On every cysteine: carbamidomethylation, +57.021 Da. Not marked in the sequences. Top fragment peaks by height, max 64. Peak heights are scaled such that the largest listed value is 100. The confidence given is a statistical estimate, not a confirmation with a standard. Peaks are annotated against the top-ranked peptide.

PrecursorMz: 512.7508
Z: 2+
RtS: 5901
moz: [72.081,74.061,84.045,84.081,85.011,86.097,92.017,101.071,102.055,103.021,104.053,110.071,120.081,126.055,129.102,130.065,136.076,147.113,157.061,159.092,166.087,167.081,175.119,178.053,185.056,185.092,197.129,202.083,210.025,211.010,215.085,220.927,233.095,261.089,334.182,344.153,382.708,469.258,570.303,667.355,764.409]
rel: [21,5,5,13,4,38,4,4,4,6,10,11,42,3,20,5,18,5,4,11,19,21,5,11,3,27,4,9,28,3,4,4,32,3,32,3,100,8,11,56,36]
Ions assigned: 175.119 = y1, 469.258 = y3, 570.303 = y4, 667.355 = y5, 334.182 = y5++, 764.409 = y6, 382.708 = y6++, 261.089 = b2, 102.055 = a1, 233.095 = a2, 74.061 = imm T, 84.045 = imm E-H2O, 104.053 = imm M, 120.081 = imm F
Assignment: EMPPTFFR [confident]
Molecular formula: C48H69N11O12S
Mass error: +2.2 ppm
Intensity explained: 54%
Order not shown by the fragments: E1-M2

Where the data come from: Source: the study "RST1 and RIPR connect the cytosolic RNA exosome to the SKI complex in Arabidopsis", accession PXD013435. Sample organism: Arabidopsis thaliana. The sample: strain: Col-0; material: flower buds. The enzyme used for digestion was trypsin. Which instrument? Q Exactive.